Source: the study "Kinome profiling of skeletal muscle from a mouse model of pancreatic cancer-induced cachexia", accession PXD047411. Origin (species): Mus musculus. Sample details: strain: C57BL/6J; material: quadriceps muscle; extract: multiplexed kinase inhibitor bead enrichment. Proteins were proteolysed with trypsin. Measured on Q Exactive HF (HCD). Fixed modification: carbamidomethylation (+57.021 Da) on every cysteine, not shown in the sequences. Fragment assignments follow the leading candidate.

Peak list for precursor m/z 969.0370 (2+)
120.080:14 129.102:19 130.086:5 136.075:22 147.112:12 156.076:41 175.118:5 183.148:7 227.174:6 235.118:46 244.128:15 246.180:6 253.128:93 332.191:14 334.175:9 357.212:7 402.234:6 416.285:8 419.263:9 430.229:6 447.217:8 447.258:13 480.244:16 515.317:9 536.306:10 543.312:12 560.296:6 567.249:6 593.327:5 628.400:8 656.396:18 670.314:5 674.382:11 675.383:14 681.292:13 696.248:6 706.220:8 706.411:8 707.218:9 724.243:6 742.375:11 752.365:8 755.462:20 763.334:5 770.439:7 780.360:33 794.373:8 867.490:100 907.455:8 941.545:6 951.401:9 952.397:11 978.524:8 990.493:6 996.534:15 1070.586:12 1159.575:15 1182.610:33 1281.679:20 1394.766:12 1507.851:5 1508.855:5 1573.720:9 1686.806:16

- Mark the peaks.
  129.102 -> y1-H2O, 130.086 -> y1-NH3, 147.112 -> y1, 244.128 -> b2, 332.191 -> y4, 402.234 -> a4, 430.229 -> b4, 447.217 -> y5, 515.317 -> a5, 536.306 -> internal PPIID, 543.312 -> b5, 560.296 -> y6, 593.327 -> internal PPIIDG, 628.400 -> a6, 656.396 -> b6, 755.462 -> b7, 770.439 -> y8, 867.490 -> y9, 941.545 -> b8, 978.524 -> y10-H2O, 996.534 -> y10, 1070.586 -> b9, 1182.610 -> y11, 1281.679 -> y12, 1394.766 -> y13, 1507.851 -> y14, 1508.855 -> y14 isotope

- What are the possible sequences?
  KDSVLLVWEPPIIDGGAK
P(correct): 99%

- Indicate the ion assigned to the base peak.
  m/z 867.490: y9, the last 9 residues (PPIIDGGAK), charge 1+.